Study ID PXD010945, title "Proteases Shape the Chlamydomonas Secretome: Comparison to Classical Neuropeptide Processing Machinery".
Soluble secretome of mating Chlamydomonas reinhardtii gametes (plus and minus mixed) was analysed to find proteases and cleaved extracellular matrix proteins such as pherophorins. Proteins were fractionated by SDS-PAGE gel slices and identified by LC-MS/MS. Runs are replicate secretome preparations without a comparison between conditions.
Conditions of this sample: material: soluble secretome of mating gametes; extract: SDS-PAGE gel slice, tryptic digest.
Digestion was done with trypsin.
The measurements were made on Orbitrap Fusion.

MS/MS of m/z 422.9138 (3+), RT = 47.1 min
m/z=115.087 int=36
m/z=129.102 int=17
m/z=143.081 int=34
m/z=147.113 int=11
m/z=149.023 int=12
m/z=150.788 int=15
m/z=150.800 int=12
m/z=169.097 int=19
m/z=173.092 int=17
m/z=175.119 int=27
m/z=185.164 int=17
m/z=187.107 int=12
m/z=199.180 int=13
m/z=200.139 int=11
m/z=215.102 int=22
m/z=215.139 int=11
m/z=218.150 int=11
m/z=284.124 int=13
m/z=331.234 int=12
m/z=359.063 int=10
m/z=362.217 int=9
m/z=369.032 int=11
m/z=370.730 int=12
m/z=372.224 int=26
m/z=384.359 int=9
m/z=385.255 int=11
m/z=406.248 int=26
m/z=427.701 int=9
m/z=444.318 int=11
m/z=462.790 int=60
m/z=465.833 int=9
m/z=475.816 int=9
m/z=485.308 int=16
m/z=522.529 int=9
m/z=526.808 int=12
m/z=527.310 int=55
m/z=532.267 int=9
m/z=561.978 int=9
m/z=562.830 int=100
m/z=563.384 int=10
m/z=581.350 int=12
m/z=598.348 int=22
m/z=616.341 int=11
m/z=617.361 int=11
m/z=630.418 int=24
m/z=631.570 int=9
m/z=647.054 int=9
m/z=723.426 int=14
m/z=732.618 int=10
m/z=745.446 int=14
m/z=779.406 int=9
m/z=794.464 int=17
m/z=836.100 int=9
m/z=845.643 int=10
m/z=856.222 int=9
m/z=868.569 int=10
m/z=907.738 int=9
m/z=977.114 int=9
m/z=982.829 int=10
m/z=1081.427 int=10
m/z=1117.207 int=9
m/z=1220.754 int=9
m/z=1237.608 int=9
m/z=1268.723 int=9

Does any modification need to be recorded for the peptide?
No modification to report.

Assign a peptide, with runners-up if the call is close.
AAAELAAAGRPLR 99%

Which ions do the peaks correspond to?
[(115.087, "a2"), (143.081, "b2"), (175.119, "y1"), (362.217, "y7-NH3++"), (370.730, "y7++"), (385.255, "y3"), (406.248, "y8++"), (462.790, "y9++"), (527.310, "y10++"), (562.830, "y11++"), (581.350, "y5-NH3"), (598.348, "y12++"), (723.426, "y7-NH3"), (794.464, "y8-NH3")]

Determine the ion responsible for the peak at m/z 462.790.
The ion observed at m/z 462.790 is y9++. It represents the last 9 residues (LAAAGRPLR), charge 2+.

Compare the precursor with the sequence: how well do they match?
The m/z calculates to 422.9141, so the error is -0.7 ppm.

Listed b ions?
b2.

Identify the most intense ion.
At m/z 562.830: y11++, corresponding to the last 11 residues (AELAAAGRPLR), charge 2+.